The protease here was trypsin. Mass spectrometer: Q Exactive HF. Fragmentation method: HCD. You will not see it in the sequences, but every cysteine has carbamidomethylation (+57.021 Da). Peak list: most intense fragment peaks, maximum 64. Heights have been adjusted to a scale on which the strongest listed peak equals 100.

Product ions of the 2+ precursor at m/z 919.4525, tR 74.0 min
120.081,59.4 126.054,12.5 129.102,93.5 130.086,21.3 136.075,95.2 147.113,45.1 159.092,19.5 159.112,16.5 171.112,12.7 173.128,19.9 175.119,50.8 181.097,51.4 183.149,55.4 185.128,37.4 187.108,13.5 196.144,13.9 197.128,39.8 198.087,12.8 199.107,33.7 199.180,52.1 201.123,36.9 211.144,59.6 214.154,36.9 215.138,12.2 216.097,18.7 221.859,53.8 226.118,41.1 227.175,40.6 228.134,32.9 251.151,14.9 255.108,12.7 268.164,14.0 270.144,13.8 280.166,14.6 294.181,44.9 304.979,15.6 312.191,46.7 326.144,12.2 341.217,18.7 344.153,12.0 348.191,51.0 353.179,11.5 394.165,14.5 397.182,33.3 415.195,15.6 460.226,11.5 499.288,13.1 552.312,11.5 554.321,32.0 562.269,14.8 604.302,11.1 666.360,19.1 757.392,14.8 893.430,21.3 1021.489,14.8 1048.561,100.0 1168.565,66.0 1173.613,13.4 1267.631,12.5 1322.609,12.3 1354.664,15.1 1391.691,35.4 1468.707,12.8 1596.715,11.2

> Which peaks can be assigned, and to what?
immonium F = 120.081, y1 = 175.119, a2 = 214.154, b3-NH3 = 353.179, y4 = 562.269, y7 = 893.430, y8 = 1021.489, y9 = 1168.565, y10 = 1267.631, y11 = 1354.664, y12 = 1468.707

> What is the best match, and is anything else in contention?
1) QIQNSVFQTMVQMQR, probability 0.99